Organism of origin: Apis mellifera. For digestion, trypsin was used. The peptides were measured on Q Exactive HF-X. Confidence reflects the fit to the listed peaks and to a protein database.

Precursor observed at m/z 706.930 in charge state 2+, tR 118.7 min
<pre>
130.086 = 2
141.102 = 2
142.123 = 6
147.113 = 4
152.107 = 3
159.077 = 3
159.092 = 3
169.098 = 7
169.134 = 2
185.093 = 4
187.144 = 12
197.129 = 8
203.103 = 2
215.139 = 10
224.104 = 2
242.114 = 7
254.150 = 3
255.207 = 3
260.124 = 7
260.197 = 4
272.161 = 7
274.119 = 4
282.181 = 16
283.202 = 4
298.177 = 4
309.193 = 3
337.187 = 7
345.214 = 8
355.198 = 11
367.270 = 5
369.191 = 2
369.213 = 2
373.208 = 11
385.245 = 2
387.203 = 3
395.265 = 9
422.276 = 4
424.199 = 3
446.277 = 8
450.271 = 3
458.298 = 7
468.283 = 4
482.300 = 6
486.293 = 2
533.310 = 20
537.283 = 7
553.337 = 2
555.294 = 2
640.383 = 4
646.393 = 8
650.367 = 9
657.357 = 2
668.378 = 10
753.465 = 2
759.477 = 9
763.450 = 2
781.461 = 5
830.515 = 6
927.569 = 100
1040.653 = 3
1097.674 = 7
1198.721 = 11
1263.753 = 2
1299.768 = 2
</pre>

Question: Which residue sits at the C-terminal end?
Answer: K = lysine.

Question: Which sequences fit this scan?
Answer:
#1 LTTGLPALISWIK [99%]

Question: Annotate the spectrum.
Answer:
y1	147.113
y2	260.197
y3	446.277
y4	533.310
y5	646.393
y6	759.477
y7	830.515
y8	927.569
y9	1040.653
y10	1097.674
y11	1198.721
y12	1299.768
b2	215.139
b4	373.208
b5	486.293
y1-17	130.086
b2-18	197.129
b3-18	298.177
b4-18	355.198
b5-18	468.283
a2	187.144
a4	345.214
a5	458.298
internal PA-28	141.102
internal TG	159.077
internal PA	169.098
internal TT-18	185.093
internal TT	203.103
internal TTG-18	242.114
internal TGL-18	254.150
internal TTG	260.124
internal TGL	272.161
internal SW	274.119
internal LPA	282.181
internal ISW-18	369.191
internal TGLP	369.213
internal ALIS	385.245
internal ISW	387.203
internal LPAL	395.265
internal PALIS	482.300
internal PALISW	668.378
imm. W	159.092